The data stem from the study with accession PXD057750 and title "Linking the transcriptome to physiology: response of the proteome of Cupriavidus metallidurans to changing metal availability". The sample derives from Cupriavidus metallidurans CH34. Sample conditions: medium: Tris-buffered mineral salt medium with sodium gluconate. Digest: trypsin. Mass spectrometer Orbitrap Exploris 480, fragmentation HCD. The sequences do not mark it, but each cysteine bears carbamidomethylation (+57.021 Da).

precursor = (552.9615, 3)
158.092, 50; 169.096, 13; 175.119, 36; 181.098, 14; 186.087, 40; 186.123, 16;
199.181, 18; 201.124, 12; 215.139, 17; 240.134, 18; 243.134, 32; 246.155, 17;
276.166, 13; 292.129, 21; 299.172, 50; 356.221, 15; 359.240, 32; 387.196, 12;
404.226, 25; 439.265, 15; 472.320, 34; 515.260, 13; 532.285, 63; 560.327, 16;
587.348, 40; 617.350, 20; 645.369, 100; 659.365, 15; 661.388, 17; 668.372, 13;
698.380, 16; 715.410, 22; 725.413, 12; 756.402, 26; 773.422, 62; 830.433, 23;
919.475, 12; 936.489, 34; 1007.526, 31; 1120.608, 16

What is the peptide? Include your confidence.
IGVNWGSLDQDLLAR (0.99)

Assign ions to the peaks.
y1+ at 175.119, y2+ at 246.155, y3+ at 359.240, y4+ at 472.320, y5+ at 587.348, y6+ at 715.410, y7+ at 830.433, y1-NH3+ at 158.092, y6-NH3+ at 698.380

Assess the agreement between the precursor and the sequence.
Compared with the calculated m/z (552.9616), the error amounts to -0.3 ppm.

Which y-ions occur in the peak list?
y1, y2, y3, y4, y5, y6 and y7.